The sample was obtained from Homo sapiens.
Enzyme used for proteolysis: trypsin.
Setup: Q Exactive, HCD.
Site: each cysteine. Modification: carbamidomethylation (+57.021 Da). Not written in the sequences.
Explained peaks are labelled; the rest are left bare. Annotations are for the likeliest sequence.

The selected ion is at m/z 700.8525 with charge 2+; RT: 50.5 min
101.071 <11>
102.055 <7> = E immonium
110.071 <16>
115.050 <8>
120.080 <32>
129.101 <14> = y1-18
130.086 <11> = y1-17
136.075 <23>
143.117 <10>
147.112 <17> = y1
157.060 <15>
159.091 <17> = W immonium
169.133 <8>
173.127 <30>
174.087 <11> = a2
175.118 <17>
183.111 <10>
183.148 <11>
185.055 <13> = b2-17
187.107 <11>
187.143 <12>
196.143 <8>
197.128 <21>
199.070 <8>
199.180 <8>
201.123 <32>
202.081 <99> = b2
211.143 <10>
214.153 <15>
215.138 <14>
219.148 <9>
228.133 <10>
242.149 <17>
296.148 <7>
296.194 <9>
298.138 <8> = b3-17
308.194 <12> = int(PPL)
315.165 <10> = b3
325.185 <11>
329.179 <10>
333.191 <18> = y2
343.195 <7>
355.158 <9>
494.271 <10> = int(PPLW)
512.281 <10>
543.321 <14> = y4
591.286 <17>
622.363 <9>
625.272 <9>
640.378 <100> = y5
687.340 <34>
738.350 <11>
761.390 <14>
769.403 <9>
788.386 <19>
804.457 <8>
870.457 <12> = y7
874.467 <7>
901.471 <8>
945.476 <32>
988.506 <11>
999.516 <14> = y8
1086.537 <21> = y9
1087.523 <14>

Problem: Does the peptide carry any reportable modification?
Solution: No, none.

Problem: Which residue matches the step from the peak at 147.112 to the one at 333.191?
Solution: The distance between the peaks is 186.079, which fits the residue mass of tryptophan (W), 186.079.

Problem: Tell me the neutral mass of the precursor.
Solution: From (m/z − 1.00728) × 2 we get 1399.690 Da.

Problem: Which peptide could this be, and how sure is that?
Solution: SNLSETEPPLWK
Certainty: 0.90

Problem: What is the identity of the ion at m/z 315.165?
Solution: What appears at m/z 315.165 is b3, namely the first 3 residues (SNL), charge 1+.

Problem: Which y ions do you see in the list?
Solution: y1, y2, y4, y5, y7, y8 and y9.

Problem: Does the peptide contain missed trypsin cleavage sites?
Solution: Zero missed sites.

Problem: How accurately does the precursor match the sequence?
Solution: Theoretical m/z 700.8564; mass error -5.6 ppm.